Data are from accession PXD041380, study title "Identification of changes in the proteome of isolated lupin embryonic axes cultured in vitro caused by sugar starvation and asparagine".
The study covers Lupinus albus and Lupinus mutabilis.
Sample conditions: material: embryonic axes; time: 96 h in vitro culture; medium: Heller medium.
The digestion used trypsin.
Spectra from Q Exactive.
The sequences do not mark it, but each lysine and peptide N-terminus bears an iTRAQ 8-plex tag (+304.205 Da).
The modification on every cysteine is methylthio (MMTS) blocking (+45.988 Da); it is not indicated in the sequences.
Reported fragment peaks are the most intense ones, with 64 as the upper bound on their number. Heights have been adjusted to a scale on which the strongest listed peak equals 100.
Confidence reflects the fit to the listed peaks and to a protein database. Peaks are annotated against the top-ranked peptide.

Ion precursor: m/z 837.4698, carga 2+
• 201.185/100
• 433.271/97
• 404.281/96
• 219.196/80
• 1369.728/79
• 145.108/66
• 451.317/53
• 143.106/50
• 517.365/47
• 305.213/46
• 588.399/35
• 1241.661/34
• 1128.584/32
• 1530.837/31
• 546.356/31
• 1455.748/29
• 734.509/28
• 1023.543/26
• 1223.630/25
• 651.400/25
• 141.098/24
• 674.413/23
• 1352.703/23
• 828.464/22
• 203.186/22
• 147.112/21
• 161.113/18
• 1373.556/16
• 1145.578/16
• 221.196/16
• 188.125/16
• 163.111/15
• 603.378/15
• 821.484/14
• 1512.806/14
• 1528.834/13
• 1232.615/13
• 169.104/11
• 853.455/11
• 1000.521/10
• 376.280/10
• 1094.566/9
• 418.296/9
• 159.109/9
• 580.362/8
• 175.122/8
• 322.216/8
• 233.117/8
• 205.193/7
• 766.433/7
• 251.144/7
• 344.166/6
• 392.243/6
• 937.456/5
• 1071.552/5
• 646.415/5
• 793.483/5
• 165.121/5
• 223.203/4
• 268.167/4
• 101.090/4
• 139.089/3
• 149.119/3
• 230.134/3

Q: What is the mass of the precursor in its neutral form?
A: Neutral mass = 2 × (m/z − 1.00728) = 1672.925 Da.

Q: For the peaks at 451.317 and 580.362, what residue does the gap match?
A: The gap is 129.045, which matches glutamate (E), residue mass 129.043.

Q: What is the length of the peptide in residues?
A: Number of residues: 10.

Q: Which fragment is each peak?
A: 451.317 is y1 +K; 580.362 is y2 +E; 651.400 is y3 +A; 766.433 is y4 +D; 853.455 is y5 +S; 1000.521 is y6 +F; 1071.552 is y7 +A; 1128.584 is y8 +G; 1241.661 is y9 +I; 433.271 is b1 +Q; 546.356 is b2 +I; 603.378 is b3 +G; 674.413 is b4 +A; 821.484 is b5 +F; 1023.543 is b7 +SD; 1094.566 is b8 +A; 1223.630 is b9 +E; 646.415 is a4; 793.483 is a5; 828.464 is parent-18^2; 305.213 is whole tag

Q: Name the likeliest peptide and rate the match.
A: QIGAFSDAEK - firm

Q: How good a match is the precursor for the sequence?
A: The deviation from the calculated m/z of 837.4696 is +0.3 ppm.

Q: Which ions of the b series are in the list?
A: b1, b2, b3, b4, b5, b7, b8 and b9.

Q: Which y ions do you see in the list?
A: y1, y2, y3, y4, y5, y6, y7, y8 and y9.

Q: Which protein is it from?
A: Putative ribosomal protein L4/L1e (Lalb_Chr02g0153611, A0A6A4R253, Lupinus albus), residues 177 to 186 (not unique: other genes encoding it, 1).